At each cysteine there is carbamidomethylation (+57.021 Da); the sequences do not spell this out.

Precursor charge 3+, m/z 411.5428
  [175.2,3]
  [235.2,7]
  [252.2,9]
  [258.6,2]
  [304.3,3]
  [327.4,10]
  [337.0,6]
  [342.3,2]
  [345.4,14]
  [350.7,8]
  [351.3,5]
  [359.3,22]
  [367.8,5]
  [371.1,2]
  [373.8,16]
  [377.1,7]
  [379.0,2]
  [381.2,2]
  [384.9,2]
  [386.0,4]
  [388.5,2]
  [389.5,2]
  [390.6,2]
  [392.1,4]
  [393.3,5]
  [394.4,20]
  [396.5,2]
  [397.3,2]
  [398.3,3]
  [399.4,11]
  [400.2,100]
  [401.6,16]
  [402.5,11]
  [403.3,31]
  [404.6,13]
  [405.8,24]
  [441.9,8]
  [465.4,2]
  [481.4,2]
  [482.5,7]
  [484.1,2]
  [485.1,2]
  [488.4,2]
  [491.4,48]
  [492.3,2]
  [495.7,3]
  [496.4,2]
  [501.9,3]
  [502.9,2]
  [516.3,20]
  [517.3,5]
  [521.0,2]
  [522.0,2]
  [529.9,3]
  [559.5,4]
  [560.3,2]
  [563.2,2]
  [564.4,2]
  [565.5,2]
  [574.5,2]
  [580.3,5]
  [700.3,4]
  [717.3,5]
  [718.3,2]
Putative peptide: NHVNDHIVER (99%)
PTMs: none
Share of listed intensity explained: 44%
Backbone bonds with an ion: 9 of 9
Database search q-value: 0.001
Order not fixed by the main ion series: none
Fragment annotation: 175.2 -> y1 | 235.2 -> b2-NH3 | 252.2 -> b2 | 304.3 -> y2 | 327.4 -> y5^2 | 351.3 -> b3 | 359.3 -> b6^2 | 373.8 -> y9^3 | 384.9 -> y6^2 | 403.3 -> y3 | 405.8 -> precursor-H2O^3 | 441.9 -> y7^2 | 491.4 -> y8^2 | 516.3 -> y4 | 517.3 -> y4 isotope | 529.9 -> b9^2 | 580.3 -> b5 | 717.3 -> b6 | 718.3 -> b6 isotope

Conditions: Species sampled: Magallana gigas. The sample: material: gill mitochondria; extract: phosphoprotein-enriched mitochondrial proteins. For digestion, trypsin was used. Fragment masses are of low resolution, good to about 0.5 m/z.